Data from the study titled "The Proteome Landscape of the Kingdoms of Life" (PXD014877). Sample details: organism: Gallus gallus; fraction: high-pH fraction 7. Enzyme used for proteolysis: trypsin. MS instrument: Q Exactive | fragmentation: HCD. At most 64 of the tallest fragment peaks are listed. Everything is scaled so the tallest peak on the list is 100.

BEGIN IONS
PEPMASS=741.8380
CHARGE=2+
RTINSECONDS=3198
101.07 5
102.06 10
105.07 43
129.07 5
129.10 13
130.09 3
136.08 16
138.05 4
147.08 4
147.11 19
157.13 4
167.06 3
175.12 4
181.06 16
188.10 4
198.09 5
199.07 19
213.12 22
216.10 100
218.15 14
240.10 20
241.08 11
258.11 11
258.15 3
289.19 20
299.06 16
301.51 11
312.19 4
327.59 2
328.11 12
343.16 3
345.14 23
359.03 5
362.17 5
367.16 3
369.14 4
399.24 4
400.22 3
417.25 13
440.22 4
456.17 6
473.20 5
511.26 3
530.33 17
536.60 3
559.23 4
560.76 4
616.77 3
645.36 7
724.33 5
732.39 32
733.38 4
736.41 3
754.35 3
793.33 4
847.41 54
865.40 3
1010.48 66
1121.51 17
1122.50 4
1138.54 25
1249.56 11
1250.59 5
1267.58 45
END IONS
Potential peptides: {"SQEQYDSDLQAAK": 0.99}
Mods: none
Formula: C61H95N17O26
Monoisotopic mass: 1481.6634 Da
Bonds covered: 11 of 12
Observed mass: 1481.661 Da
Peak labels: y1+ at 147.11 | y2+ at 218.15 | y3+ at 289.19 | y4+ at 417.25 | y5+ at 530.33 | y6+ at 645.36 | y7+ at 732.39 | y8+ at 847.41 | y9+ at 1010.48 | y10+ at 1138.54 | y11+ at 1267.58 | b2+ at 216.10 | b3+ at 345.14 | b4+ at 473.20 | y1-H2O+ at 129.10 | y1-NH3+ at 130.09 | y4-H2O+ at 399.24 | y4-NH3+ at 400.22 | y10-NH3+ at 1121.51 | y10-H2O++ at 560.76 | y11-H2O+ at 1249.56 | b2-H2O+ at 198.09 | b2-NH3+ at 199.07 | b3-NH3+ at 328.11 | b4-NH3+ at 456.17 | a2+ at 188.10 | internal QE-H2O at 240.10 | internal QE at 258.11 | imm Q at 101.07 | imm E at 102.06 | imm Y at 136.08